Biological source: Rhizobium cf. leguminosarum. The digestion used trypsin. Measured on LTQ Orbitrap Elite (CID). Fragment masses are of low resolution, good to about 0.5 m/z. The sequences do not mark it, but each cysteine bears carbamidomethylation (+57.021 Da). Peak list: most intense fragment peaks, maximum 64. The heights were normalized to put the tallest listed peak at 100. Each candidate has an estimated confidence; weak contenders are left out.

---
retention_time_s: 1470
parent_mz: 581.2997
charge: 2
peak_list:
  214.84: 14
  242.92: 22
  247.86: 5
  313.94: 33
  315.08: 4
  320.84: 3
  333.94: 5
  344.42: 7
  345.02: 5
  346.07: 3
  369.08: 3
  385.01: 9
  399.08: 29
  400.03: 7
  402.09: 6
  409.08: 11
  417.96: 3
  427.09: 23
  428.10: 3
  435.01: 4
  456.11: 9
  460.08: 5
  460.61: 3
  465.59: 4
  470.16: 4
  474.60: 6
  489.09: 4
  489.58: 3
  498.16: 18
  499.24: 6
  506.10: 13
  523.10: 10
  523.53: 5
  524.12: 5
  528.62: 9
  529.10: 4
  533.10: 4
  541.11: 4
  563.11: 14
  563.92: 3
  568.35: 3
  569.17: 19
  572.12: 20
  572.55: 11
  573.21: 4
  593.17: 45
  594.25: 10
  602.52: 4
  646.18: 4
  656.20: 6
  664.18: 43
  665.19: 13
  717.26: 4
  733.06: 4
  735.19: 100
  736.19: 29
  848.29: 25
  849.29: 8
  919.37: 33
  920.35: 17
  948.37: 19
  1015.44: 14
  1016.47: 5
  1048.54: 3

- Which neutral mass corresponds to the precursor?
  1160.585 Da, where the mass equals 2 times (m/z − 1.00728).

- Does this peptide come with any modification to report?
  The answer is no.

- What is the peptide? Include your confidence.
  IEAIAASCQAK
Confidence in the match: 99%

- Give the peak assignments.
  b2 at 242.92, b3 at 313.94, y3 at 346.07, a4 at 399.08, b4-H2O at 409.08, b4 at 427.09, b4 isotope at 428.10, y9++ at 460.08, a5 at 470.16, y4-NH3 at 489.09, b5 at 498.16, b5 isotope at 499.24, y4 at 506.10, b6 at 569.17, prec-H2O++ at 572.12, y5 at 593.17, y5 isotope at 594.25, y6-H2O at 646.18, b7 at 656.20, y6 at 664.18, y6 isotope at 665.19, y7-H2O at 717.26, y7 at 735.19, y7 isotope at 736.19, y8 at 848.29, y8 isotope at 849.29, y9 at 919.37, y9 isotope at 920.35, b10 at 1015.44, b10 isotope at 1016.47

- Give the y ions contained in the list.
  y3, y4, y5, y6, y7, y8 and y9.